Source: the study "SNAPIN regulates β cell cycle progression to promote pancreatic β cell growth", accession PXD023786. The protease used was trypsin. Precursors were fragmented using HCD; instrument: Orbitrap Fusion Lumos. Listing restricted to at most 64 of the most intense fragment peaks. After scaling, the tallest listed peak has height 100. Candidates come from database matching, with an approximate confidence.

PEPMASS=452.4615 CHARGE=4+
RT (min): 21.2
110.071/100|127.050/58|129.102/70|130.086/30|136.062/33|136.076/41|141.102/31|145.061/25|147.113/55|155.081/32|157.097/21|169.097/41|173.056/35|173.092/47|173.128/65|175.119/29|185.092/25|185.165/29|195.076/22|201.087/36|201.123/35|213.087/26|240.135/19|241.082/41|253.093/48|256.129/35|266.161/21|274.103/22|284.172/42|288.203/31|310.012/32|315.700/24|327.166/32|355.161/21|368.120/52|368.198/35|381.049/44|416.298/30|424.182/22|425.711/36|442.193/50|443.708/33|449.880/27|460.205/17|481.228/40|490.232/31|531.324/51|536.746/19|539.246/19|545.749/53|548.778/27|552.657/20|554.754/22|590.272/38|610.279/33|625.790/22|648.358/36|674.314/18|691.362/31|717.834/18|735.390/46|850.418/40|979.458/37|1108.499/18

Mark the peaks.
110.071: immonium H
129.102: y(1)-H2O+
130.086: y(1)-NH3+
141.102: int(PA-CO)
145.061: a(2)+
147.113: y(1)+
157.097: int(SP-CO)
169.097: int(PA)
173.056: b(2)+
173.092: int(AE-CO)
173.128: int(TV-CO)
185.092: int(SP)
201.087: int(AE)
201.123: int(TV)
240.135: int(PAA)
256.129: int(SPA)
266.161: y(2)-H2O+
274.103: b(3)+
284.172: y(2)+
327.166: int(SPAA)
355.161: b(4)-H2O+
368.198: y(7)++
425.711: y(8)++
442.193: b(5)-H2O+
449.880: y(13)+++
460.205: b(5)+
481.228: y(9)-H2O++
490.232: y(9)++
539.246: b(6)-H2O+
545.749: y(10)-H2O++
554.754: y(10)++
590.272: y(11)++
610.279: b(7)-H2O+
625.790: y(12)++
648.358: y(6)+
674.314: y(13)++
717.834: y(14)++
735.390: y(7)+
850.418: y(8)+
979.458: y(9)+
1108.499: y(10)+

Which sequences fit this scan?
GDTVSPAAEEDSGGHIHK (prob. 0.99)